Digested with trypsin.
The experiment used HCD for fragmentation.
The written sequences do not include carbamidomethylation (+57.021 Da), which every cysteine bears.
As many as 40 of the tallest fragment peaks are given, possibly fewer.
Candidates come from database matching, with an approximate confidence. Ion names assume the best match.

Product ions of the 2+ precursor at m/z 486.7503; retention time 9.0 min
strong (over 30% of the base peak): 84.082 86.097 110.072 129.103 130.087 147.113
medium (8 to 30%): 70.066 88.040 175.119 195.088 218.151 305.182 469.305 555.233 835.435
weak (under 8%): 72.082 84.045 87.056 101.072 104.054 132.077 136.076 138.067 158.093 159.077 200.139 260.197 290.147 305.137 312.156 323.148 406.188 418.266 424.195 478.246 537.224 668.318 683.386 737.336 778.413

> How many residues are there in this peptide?
Its length is 9 residues.

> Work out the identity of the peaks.
84.05 -> imm Q-NH3, 84.08 -> imm K-NH3, 86.10 -> imm L/I, 101.07 -> imm Q, 104.05 -> imm M, 110.07 -> imm H, 129.10 -> y1-H2O, 130.09 -> y1-NH3, 147.11 -> y1, 159.08 -> int SA, 195.09 -> b2, 200.14 -> y2-H2O, 218.15 -> y2, 305.14 -> b3-H2O, 305.18 -> y3, 323.15 -> b3, 406.19 -> b4-H2O, 418.27 -> y4, 424.20 -> b4, 537.22 -> b5-H2O, 555.23 -> b5, 668.32 -> b6, 737.34 -> b7-H2O, 778.41 -> y7, 835.44 -> y8

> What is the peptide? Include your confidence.
  HGQTMISAK - 0.99